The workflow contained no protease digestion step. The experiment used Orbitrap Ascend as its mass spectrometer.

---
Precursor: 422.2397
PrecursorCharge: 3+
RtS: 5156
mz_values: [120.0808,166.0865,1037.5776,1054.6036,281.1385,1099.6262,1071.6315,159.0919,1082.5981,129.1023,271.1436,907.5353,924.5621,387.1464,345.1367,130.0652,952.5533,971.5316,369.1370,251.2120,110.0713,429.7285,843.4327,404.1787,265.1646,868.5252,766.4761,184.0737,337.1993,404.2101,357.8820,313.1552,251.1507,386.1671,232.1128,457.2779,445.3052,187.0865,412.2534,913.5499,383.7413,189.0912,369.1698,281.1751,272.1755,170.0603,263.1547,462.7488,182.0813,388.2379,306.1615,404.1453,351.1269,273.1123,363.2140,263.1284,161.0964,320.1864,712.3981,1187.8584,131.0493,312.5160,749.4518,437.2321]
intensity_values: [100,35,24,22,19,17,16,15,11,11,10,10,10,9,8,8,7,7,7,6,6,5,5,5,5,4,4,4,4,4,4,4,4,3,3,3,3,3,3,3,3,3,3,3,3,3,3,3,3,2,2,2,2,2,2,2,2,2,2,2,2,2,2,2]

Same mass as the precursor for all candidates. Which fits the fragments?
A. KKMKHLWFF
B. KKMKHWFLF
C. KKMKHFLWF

Option A. For the b and y ions, the match counts are 8 for A, 4 for B and 6 for C.

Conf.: 0.99
Explained peaks:
mz,ion
110.0713,immonium H
120.0808,immonium F
129.1023,b(2)(2+)
159.0919,immonium W
166.0865,y(1)
251.1507,internal-HL
313.1552,y(2)
383.7413,b(6)(2+)
388.2379,b(3)
437.2321,internal-HLW
749.4518,b(6)-NH3
766.4761,b(6)
924.5621,a(7)
952.5533,b(7)
1071.6315,a(8)
1082.5981,b(8)-NH3
1099.6262,b(8)